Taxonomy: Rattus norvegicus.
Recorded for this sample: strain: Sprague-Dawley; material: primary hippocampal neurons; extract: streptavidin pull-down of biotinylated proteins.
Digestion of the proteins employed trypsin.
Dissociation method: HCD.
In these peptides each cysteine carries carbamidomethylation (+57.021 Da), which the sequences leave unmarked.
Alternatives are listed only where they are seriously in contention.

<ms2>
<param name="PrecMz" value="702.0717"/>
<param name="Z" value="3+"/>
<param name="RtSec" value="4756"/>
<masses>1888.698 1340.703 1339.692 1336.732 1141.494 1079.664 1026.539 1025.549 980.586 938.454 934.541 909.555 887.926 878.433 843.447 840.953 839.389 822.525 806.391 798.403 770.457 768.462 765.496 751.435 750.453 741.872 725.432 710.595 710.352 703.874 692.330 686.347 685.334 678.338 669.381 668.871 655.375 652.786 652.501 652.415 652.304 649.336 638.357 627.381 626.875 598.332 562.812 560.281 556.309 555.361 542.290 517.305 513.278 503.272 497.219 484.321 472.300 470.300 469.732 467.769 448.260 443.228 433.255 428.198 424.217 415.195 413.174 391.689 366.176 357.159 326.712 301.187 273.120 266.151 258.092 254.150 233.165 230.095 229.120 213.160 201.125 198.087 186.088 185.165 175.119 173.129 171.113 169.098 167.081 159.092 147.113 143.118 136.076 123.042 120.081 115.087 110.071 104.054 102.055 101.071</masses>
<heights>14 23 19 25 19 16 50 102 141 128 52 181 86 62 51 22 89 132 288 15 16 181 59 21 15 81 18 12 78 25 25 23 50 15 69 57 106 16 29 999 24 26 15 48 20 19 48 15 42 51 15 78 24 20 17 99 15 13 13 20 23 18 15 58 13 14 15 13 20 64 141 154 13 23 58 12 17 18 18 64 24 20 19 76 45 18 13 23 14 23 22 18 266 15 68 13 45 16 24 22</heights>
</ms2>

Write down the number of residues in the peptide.
Residue count: 21.

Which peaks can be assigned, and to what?
175.12: y1 +R; 484.32: y4 +PVI; 555.36: y5 +A; 652.42: y6 +P; 326.71: y6^2; 765.50: y7 +L; 822.53: y8 +G; 909.56: y9 +S; 980.59: y10 +A; 1079.66: y11 +V; 1336.73: y13 +PC; 668.87: y13^2; 213.16: b2 +VI; 556.31: b6; 655.38: b7 +V; 768.46: b8 +L; 1025.55: b10 +PC; 1339.69: b14; 638.36: b7-NH3; 750.45: b8-H2O; 751.44: b8-NH3; 185.17: a2; 627.38: a7; 143.12: int IG-CO; 169.10: int PA; 171.11: int IG; 186.09: int GQ; 230.10: int PC-CO; 258.09: int PC; 266.15: int PAP; 273.12: int GQS; 357.16: int PCV; 428.20: int PCVA; 101.07: imm(Q); 1340.70: b14 iso1

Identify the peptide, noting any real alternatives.
VIGQSAVLPCVASGLPAPVIR
Posterior probability: 99%

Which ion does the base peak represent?
The annotation at m/z 652.415 is y6, which stands for the last 6 residues (PAPVIR), charge 1+.